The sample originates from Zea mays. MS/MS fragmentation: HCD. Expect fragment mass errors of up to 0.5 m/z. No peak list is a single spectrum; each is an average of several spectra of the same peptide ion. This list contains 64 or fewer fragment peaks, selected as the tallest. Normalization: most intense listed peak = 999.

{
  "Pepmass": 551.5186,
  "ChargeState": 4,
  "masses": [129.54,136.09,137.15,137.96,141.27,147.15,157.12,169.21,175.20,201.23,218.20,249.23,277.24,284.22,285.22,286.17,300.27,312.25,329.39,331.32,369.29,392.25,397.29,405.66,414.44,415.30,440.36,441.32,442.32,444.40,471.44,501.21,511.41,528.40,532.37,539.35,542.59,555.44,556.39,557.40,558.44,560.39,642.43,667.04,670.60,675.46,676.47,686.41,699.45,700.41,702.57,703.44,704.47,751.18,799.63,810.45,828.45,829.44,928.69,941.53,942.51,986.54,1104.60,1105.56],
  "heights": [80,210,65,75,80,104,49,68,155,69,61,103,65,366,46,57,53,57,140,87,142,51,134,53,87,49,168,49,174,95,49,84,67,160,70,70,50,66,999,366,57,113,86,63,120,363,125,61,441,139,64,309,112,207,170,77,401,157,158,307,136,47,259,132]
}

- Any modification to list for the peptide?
  No, none to report.

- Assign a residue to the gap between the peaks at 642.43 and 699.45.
  The residue matching the gap of 57.02 is glycine (G), residue mass 57.02.

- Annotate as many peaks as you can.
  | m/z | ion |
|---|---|
| 136.09 | Y immonium |
| 175.20 | y(1) |
| 369.29 | y(9)^3 |
| 440.36 | y(3) |
| 441.32 | y(3) 13C |
| 442.32 | b(4) |
| 471.44 | y(8)^2 |
| 501.21 | y(13)^3 |
| 528.40 | a(5) |
| 539.35 | b(5)-17 |
| 555.44 | y(4) |
| 556.39 | b(5) |
| 557.40 | b(5) 13C |
| 642.43 | y(5) |
| 667.04 | y(11)^2 |
| 675.46 | a(6) |
| 686.41 | b(6)-17 |
| 699.45 | y(6) |
| 700.41 | y(6) 13C |
| 702.57 | y(12)^2 |
| 703.44 | b(6) |
| 704.47 | b(6) 13C |
| 751.18 | y(13)^2 |
| 810.45 | y(7)-18 |
| 828.45 | y(7) |
| 829.44 | y(7) 13C |
| 941.53 | y(8) |
| 942.51 | y(8) 13C |
| 986.54 | b(9) |
| 1104.60 | y(9) |
| 1105.56 | y(9) 13C |

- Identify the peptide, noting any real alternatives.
  RDGLNFPADIYLEGSDQHR
Estimated confidence: 0.99

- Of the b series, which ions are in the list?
  b4, b5, b6 and b9.